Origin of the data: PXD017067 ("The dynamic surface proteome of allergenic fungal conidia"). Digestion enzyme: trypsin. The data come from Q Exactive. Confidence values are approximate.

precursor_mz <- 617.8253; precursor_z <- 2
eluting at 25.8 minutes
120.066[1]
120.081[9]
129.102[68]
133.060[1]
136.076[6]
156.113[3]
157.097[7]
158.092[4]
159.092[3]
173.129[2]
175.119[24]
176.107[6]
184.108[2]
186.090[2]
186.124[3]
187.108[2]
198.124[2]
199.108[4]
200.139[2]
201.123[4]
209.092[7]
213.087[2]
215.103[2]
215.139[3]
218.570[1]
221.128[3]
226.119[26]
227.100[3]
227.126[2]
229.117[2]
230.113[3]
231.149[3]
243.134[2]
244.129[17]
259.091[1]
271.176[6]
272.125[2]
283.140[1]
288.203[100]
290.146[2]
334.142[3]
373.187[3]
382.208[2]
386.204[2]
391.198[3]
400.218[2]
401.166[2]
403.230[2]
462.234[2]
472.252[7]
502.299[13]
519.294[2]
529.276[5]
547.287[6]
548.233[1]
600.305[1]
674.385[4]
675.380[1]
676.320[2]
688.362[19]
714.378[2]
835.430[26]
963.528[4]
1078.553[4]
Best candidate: GVDKFADVDIR
Confidence in the match: 99%
Close rivals: n/a
PTMs: none
Elemental formula: C54H87N15O18
Calculated monoisotopic mass: 1233.6354 Da
Precursor error: +0.6 ppm
Share of listed intensity explained: 74%
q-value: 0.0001
Source protein: Ribosomal protein S9 (AA0117_g1466, A0A177E1C8)
Neutral mass: 1233.636 Da
Specificity: one end was not made by the enzyme
Peak assignments:
- imm. F, 120.081
- a2, 129.102
- b2, 157.097
- y1-NH3, 158.092
- y1, 175.119
- int VD-CO, 187.108
- int DI-CO, 201.123
- int VD, 215.103
- int DI, 229.117
- a3, 244.129
- y2-NH3, 271.176
- b3, 272.125
- y2, 288.203
- int FAD, 334.142
- b4-H2O, 382.208
- y3-NH3, 386.204
- int DKF, 391.198
- b4, 400.218
- int ADVD, 401.166
- y3, 403.230
- int DKFA, 462.234
- y4, 502.299
- a5, 519.294
- b5-H2O, 529.276
- b5, 547.287
- y6, 688.362
- y7, 835.430
- y8, 963.528
- y9, 1078.553